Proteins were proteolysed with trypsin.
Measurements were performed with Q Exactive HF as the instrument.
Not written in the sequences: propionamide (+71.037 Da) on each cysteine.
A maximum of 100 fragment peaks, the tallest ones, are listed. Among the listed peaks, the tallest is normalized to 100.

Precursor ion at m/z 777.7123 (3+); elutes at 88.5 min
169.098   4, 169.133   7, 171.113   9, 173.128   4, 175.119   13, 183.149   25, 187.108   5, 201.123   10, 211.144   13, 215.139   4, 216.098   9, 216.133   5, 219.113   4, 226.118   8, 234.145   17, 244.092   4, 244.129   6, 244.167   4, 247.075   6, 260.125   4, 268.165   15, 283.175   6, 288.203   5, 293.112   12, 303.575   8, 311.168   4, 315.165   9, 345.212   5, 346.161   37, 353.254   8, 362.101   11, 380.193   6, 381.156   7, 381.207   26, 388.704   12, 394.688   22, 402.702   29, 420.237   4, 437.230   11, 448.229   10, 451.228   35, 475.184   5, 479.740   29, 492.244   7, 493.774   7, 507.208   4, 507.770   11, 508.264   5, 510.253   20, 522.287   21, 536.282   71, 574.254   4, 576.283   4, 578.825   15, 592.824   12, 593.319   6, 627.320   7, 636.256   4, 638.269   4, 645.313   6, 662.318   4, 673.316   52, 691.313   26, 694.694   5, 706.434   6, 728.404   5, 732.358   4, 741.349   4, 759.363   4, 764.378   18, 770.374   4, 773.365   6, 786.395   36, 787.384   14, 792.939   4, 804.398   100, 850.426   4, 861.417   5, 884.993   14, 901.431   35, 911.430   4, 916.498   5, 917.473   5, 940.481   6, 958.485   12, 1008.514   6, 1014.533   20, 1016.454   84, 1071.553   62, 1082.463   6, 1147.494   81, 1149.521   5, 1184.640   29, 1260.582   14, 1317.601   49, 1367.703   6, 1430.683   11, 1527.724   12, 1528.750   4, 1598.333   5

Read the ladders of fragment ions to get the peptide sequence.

Precursor m/z 777.7123, charge 3+, neutral mass 2330.115 Da.

The y ions, taken from the C-terminus, build up from water plus a proton (19.018):
y2 234.145: +215.127 = a gap (could be K + S, in either order)
y3 381.207: +147.062 = F
y4 510.253: +129.046 = E
y5 673.316: +163.063 = Y
y6 786.395: +113.079 = L/I
y7 901.431: +115.036 = D
y8 1016.454: +115.023 = D
y9 1147.494: +131.040 = M
y10 1260.582: +113.088 = L/I
y11 1317.601: +57.019 = G
y13 1527.724: +210.123 = a gap (could be L/I + P, in either order)
The whole peptide (MH+) lies 803.40 above the last y ion, matching a gap (residues unknown)

b series, read from the N-terminus, starting from a proton (1.007):
b(n) 311.168: +310.161 = a gap (residues unknown)
b(n) 448.229: +137.061 = H
b(n) 576.283: +128.054 = Q
b(n) 691.313: +115.030 = D
b(n) 804.398: +113.085 = L/I
b(n) 1014.533: +210.135 = a gap (could be L/I + P, in either order)
b(n) 1071.553: +57.020 = G
b(n) 1184.640: +113.087 = L/I

The steps fix <310.161>HQDL<210.135>GLMDDLYEF<215.127>, where a mass stands for residues that they leave open. Each L may be isoleucine.

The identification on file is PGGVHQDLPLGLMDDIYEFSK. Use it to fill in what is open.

PGGV accounts for the 310.161 gap (calc. 310.164).
PL accounts for the 210.135 gap (calc. 210.137).
SK accounts for the 215.127 gap (calc. 215.127).
Calculated mass 2330.125 Da; observed 2330.115 Da.

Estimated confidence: very high
Explained peaks: int(LG) at 171.113, int(LP-CO) at 183.149, int(LP) at 211.144, int(QD-CO) at 216.098, y2-H2O at 216.133, y2 at 234.145, int(QD) at 244.092, int(MD) at 247.075, int(PLG) at 268.165, a4 at 283.175, int(YE) at 293.112, b4 at 311.168, b7++ at 346.161, int(MDD) at 362.101, y3 at 381.207, b8++ at 402.702, a5 at 420.237, b5 at 448.229, b9++ at 451.228, int(LMDD) at 475.184, y4-H2O at 492.244, int(DDIY) at 507.208, b10++ at 507.770, y4 at 510.253, b11++ at 536.282, y9++ at 574.254, b6 at 576.283, b12++ at 592.824, y5 at 673.316, b7 at 691.313, y13++ at 764.378, b15++ at 773.365, y6 at 786.395, b8 at 804.398, y7 at 901.431, b17++ at 911.430, b10 at 1014.533, y8 at 1016.454, b11 at 1071.553, y9 at 1147.494, b12 at 1184.640, y10 at 1260.582, y11 at 1317.601, y13 at 1527.724